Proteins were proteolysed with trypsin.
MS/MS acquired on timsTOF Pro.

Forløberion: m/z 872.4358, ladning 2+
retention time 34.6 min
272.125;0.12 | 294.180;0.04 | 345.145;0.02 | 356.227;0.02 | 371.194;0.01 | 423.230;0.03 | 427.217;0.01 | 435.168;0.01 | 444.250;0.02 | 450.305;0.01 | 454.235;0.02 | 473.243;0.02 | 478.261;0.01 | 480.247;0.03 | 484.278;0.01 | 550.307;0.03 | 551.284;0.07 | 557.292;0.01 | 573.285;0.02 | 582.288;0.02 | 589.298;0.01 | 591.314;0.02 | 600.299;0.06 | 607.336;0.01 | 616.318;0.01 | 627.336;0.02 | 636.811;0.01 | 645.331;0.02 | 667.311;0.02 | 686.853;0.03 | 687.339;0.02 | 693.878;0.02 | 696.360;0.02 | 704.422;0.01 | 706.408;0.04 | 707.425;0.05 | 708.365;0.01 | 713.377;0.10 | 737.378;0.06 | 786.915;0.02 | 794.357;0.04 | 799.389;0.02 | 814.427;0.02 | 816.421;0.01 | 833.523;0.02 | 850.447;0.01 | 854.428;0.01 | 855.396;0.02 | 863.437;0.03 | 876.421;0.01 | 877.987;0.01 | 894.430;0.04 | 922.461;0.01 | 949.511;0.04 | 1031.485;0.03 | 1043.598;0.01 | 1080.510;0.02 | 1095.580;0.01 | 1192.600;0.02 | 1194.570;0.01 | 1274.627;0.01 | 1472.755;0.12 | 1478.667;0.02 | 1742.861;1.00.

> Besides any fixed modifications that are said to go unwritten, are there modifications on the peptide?
Yes, modified as follows: deamidation on Q14.

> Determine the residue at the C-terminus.
K, lysine.

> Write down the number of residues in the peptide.
16 amino acid residues.

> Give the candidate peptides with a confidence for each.
DGVVTQLHVEDAGQ[Deamidated]FK (prob. 0.98)

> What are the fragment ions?
b3 272.125
y2 294.180
b4 371.194
y3 423.230
b5-H2O 454.235
y4 480.247
y5 551.284
b6-H2O 582.288
b6 600.299
y11^2 636.811
y12^2 687.339
b7-NH3 696.360
b7 713.377
b15^2 799.389
b8 850.447
p-H2O^2 863.437
y8-H2O 876.421
y8 894.430
b9 949.511
y9 1031.485
y13 1472.755

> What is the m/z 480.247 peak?
m/z 480.247: y4, the last 4 residues (GQFK), charge 1+.

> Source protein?
Glutathione-dependent peroxiredoxin (CCNA_03505, A0A0H3CD91), residues 134 to 149.